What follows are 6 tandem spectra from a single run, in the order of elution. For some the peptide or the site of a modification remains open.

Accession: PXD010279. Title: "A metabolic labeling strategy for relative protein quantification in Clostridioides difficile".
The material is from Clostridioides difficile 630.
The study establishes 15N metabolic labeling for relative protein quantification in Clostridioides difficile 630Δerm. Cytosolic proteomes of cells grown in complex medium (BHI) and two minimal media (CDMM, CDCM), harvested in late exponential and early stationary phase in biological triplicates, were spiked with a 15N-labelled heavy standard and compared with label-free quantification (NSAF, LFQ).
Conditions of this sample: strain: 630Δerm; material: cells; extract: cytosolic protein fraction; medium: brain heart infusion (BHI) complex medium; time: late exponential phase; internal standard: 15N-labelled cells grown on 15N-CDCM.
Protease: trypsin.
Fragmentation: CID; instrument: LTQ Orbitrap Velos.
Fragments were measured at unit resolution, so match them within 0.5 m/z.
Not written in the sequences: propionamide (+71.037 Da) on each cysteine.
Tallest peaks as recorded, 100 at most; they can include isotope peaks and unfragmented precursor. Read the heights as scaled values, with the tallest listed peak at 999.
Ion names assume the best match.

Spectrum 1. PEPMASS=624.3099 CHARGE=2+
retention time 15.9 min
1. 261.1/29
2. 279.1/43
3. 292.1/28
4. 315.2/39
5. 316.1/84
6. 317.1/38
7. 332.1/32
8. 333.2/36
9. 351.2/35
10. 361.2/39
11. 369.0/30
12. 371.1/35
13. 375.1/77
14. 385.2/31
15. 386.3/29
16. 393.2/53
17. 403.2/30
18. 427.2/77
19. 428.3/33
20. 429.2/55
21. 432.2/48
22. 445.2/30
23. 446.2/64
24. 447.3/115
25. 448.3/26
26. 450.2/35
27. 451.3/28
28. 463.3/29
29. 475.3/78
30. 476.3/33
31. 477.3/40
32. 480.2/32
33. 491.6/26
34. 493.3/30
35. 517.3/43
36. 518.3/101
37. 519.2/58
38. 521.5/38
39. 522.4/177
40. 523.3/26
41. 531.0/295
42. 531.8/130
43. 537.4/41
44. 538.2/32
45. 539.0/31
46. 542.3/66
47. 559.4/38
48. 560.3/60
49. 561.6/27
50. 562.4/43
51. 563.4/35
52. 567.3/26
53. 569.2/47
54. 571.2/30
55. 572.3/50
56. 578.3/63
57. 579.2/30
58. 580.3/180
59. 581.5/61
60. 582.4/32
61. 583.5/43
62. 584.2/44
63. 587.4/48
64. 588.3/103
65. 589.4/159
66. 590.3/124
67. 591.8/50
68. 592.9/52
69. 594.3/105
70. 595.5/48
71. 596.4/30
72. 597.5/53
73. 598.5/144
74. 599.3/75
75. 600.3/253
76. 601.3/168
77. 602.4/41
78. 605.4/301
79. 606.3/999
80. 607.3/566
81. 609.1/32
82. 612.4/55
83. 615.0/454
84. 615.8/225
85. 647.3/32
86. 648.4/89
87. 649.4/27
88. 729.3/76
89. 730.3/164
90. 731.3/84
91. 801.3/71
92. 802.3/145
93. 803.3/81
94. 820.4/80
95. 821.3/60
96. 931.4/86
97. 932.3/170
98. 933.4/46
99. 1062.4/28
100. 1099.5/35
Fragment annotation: none
Call: unidentified
Measured neutral mass: 1246.605 Da

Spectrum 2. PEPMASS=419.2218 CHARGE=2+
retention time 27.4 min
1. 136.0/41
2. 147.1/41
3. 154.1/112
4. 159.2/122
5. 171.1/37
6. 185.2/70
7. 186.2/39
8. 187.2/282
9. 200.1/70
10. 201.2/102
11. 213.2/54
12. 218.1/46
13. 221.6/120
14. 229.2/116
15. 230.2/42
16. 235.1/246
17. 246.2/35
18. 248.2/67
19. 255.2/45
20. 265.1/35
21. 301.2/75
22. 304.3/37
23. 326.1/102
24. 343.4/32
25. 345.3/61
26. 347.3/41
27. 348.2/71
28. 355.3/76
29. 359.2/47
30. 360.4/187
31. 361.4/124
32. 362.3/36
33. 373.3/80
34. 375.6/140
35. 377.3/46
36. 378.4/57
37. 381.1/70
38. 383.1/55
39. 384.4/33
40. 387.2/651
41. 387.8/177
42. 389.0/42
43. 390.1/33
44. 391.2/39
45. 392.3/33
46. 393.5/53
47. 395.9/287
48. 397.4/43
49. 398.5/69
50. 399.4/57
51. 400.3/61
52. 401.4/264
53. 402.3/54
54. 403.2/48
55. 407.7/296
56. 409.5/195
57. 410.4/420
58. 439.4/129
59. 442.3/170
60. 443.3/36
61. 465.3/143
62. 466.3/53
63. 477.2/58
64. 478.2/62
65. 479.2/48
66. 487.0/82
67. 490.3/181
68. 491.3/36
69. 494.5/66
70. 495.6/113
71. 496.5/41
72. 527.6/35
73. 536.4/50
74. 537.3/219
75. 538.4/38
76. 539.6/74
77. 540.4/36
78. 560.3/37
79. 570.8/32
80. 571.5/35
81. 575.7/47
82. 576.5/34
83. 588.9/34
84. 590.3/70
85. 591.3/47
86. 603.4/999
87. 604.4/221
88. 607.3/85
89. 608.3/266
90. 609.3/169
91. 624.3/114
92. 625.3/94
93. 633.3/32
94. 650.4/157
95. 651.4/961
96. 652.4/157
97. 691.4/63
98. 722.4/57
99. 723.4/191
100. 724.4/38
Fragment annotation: 147.1: y1; 235.1: b2; 248.2: y2; 348.2: b3; 410.4: precursor-H2O^2; 477.2: b4; 490.3: y4; 491.3: y4 iso1; 590.3: b5; 603.4: y5; 604.4: y5 iso1; 691.4: b6
Call: SM[Oxidation]LELTK
Probability correct: 85%
Intensity explained: 21%
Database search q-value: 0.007
Measured neutral mass: 836.429 Da

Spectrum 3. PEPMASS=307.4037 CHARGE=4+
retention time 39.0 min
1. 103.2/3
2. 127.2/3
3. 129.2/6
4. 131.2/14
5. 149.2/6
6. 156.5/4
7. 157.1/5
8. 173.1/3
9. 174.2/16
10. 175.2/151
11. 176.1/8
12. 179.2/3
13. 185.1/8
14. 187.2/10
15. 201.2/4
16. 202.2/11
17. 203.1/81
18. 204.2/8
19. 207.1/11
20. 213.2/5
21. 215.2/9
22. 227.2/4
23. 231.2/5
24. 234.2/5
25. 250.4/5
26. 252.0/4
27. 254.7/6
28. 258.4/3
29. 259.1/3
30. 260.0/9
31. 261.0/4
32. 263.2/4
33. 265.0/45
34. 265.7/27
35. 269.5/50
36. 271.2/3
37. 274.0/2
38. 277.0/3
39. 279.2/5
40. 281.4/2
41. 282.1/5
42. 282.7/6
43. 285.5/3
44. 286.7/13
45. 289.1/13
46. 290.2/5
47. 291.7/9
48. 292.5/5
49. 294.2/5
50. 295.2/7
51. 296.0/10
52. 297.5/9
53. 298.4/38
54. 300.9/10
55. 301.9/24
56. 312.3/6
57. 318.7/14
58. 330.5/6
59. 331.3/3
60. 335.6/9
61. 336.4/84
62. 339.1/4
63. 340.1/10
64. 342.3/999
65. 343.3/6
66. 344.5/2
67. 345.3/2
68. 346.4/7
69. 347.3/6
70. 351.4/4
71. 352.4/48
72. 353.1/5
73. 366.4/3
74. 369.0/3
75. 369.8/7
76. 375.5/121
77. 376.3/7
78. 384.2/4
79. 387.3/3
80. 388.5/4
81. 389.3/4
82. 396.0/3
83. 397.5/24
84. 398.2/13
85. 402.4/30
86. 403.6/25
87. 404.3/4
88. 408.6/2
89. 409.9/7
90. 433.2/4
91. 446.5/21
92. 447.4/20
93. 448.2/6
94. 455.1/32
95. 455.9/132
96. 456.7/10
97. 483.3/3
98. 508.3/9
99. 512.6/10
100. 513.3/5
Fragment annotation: none
Call: not identified
Measured neutral mass: 1225.586 Da

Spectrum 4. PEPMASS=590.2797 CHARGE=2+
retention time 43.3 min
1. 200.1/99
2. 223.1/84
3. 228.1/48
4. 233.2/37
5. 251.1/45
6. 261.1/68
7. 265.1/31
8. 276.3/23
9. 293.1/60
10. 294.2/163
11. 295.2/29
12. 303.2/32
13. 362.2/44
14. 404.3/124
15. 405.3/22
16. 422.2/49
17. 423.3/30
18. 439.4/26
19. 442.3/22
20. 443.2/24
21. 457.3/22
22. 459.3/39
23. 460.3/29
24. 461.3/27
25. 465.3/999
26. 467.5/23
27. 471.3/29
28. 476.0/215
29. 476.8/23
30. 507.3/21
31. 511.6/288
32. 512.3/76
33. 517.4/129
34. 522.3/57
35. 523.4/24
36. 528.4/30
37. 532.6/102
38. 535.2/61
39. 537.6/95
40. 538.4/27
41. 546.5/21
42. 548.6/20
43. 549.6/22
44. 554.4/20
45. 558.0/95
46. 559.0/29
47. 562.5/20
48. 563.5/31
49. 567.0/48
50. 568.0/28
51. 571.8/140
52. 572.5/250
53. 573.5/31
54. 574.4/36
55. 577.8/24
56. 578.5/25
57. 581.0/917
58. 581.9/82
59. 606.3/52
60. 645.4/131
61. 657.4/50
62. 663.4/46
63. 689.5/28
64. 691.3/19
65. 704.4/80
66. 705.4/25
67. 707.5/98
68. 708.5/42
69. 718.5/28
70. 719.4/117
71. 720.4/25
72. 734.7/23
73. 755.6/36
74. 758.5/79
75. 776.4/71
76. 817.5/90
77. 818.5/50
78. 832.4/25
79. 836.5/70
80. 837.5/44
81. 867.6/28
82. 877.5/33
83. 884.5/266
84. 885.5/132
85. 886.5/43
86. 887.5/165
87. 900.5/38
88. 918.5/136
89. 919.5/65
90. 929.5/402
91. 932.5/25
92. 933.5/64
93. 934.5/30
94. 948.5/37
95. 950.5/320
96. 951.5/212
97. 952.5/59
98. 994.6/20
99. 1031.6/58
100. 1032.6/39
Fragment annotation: 223.1: a2; 233.2: b2-H2O; 251.1: b2; 261.1: y2; 443.2: b4-H2O; 465.3: y8^2; 574.4: b5; 581.0: precursor-H2O^2; 606.3: y5; 689.5: b6; 719.4: y6; 720.4: y6 iso1; 832.4: y7; 929.5: y8
Call: SYPILDDDNK
Probability correct: 85%
Intensity explained: 33%
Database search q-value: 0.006
Measured neutral mass: 1178.545 Da

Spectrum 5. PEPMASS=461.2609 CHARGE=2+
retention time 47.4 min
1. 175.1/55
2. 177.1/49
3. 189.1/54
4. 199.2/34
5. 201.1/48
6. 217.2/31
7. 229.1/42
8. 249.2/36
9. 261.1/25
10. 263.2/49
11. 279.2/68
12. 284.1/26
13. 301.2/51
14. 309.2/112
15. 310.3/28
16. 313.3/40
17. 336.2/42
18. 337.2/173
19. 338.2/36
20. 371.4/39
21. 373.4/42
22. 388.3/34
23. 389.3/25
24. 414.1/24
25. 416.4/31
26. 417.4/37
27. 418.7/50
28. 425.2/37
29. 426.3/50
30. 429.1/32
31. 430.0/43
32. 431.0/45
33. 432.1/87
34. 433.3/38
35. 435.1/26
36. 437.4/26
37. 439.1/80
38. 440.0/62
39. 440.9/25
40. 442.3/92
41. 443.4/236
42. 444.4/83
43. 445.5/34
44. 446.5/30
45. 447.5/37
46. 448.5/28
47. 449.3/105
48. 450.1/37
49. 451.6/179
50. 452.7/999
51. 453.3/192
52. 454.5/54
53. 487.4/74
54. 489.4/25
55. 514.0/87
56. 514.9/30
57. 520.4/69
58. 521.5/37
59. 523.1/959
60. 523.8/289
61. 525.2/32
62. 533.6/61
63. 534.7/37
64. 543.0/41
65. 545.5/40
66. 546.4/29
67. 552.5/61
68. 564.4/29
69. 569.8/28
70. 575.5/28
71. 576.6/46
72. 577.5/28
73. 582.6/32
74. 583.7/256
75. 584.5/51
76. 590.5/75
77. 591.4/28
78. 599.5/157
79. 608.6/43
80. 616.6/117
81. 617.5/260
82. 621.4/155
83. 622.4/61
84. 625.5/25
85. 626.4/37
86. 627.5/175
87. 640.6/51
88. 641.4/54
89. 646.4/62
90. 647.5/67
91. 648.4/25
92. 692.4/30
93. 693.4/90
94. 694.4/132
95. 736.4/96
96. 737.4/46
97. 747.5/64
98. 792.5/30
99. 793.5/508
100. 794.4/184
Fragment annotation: 175.1: y1; 284.1: b3-NH3; 301.2: b3; 373.4: y3; 452.7: precursor-H2O^2; 520.4: y4; 621.4: y5; 622.4: y5 iso1; 736.4: y6; 737.4: y6 iso1; 747.5: b7; 793.5: y7; 794.4: y7 iso1
Call: KGDTFVVR
Probability correct: 90%
Intensity explained: 27%
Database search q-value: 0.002
Measured neutral mass: 920.507 Da

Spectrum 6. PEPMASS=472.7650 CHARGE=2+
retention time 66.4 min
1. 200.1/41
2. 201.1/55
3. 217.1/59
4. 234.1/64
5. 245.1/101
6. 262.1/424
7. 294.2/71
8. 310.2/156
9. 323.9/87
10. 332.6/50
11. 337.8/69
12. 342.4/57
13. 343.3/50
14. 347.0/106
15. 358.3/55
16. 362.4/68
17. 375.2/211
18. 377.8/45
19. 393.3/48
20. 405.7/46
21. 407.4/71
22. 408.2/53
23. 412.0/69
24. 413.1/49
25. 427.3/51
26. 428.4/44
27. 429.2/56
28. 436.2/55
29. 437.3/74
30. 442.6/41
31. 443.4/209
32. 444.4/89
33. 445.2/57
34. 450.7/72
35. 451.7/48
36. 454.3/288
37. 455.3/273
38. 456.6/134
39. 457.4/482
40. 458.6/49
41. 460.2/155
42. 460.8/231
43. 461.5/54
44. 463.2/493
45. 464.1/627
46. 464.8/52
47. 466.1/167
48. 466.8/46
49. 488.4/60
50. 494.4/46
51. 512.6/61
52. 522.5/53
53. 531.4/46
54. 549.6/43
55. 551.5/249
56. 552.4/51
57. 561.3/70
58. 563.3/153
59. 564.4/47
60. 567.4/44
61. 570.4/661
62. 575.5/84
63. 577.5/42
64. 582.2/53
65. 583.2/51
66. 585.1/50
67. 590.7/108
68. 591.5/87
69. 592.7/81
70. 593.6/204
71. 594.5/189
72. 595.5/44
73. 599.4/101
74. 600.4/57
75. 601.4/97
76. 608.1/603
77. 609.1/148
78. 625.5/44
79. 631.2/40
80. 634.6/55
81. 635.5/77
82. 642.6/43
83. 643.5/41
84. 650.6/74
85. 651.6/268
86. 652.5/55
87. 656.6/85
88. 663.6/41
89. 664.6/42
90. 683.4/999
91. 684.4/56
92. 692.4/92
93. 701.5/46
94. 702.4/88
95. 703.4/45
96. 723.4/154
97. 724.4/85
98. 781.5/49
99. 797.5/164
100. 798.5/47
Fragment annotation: 234.1: a2; 245.1: b2-NH3; 262.1: b2; 310.2: y2; 358.3: b3-NH3; 375.2: b3; 457.4: y3; 458.6: y3 iso1; 464.1: precursor-H2O^2; 488.4: b4; 570.4: y4; 635.5: b5; 683.4: y5; 684.4: y5 iso1; 797.5: y6
Call: FNILFYK
Probability correct: 90%
Intensity explained: 34%
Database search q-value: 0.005
Measured neutral mass: 943.515 Da